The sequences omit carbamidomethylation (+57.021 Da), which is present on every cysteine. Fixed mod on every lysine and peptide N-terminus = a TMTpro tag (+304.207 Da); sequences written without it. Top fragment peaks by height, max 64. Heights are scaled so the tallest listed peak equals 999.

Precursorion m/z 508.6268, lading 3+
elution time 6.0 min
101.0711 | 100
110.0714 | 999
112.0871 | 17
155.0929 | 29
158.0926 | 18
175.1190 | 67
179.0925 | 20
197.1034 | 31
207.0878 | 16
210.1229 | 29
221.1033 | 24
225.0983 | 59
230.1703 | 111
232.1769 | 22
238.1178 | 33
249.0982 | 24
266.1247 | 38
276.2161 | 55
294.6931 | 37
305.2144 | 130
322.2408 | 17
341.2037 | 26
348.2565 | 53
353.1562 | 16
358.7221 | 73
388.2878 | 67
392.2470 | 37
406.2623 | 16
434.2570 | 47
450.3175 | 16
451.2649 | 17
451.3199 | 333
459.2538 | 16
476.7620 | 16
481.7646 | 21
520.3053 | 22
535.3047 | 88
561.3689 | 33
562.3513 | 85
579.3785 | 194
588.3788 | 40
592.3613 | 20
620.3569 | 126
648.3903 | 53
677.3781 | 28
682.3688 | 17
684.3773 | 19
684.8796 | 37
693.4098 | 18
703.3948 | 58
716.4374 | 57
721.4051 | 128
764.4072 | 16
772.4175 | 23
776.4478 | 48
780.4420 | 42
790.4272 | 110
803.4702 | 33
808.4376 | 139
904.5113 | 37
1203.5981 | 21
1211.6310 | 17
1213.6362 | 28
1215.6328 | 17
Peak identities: y1 at 451.3199, y2 at 579.3785, y3 at 716.4374, y3^2 at 358.7221, y4 at 803.4702, y5 at 904.5113, b1 at 392.2470, b3 at 620.3569, b4 at 721.4051, b5 at 808.4376, y2-H2O at 561.3689, y2-NH3 at 562.3513, b4-H2O at 703.3948, b5-H2O at 790.4272, a3 at 592.3613, a4 at 693.4098, a5 at 780.4420, int. SH-CO at 197.1034, int. SH-H2O at 207.0878, int. SH at 225.0983, int. HQ at 266.1247, int. SHQ at 353.1562, imm(Q) at 101.0711, imm(H) at 110.0714, whole tag at 305.2144
Peptide matches:
* SDLTSHQK	99%
Mods: only the fixed ones; Theoretical neutral mass: 1522.8601 Da; Share of listed intensity explained: 70%; Backbone bonds with an ion: 6 of 7; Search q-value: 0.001; Measured neutral mass: 1522.859 Da; Stretches of unproven order: D2-L3

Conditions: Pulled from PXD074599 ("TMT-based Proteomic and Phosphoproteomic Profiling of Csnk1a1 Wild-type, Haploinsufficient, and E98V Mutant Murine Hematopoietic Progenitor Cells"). The specimen is from Mus musculus. The study profiles the proteome and phosphoproteome of murine hematopoietic progenitor cells carrying different Csnk1a1 genotypes: wild type, heterozygous floxed, Cre-excised haploinsufficient (modelling del(5q) MDS) and the E98V point mutant. All genotypes were multiplexed with TMTpro 16-plex labelling, and the pooled peptides were high-pH fractionated, with phosphopeptides enriched for the phosphoproteome. Conditions of this sample: material: hematopoietic progenitor cells; extract: total proteome; mixed genotypes: Csnk1a1 wild type, heterozygous floxed, haploinsufficient, E98V mutant; fraction: 28. The digesting enzyme was trypsin. Peptides were fragmented with HCD and the spectra were recorded on Orbitrap Exploris 480.